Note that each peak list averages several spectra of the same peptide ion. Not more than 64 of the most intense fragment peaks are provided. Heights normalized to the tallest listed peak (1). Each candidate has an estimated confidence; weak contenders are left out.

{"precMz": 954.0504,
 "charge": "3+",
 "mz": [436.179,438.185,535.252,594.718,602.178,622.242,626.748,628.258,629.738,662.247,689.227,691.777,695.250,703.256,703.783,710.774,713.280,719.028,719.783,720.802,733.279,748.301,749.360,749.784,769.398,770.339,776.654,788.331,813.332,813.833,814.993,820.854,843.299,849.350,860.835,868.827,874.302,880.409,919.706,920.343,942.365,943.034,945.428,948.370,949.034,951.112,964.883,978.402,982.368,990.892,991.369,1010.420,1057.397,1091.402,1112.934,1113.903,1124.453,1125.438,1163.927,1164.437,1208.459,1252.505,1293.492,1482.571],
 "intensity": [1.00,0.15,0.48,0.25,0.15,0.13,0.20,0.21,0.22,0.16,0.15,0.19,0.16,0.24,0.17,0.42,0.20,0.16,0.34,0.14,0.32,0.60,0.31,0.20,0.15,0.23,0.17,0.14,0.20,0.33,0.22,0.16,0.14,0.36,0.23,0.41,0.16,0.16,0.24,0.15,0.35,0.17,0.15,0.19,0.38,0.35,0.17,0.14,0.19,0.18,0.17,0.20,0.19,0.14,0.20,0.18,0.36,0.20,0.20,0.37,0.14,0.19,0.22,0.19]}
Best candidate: QSETSSQN(+0.98)GEDASTGQQDEMDVVC(+57.02)EK - 0.80
Annotated peaks:
m/z 436.179: y3+
m/z 535.252: y4+
m/z 626.748: y10++
m/z 710.774: y12-NH3++
m/z 748.301: b7+
m/z 749.360: y6+
m/z 813.332: y14++
m/z 813.833: y14++ isotope
m/z 880.409: y7+
m/z 920.343: b9+
m/z 948.370: prec-NH3+++
m/z 990.892: y18-NH3++
m/z 1124.453: y9+
m/z 1125.438: y9+ isotope
m/z 1164.437: b11+
m/z 1252.505: y10+

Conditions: Organism: Zea mays. Precursors were fragmented using CID.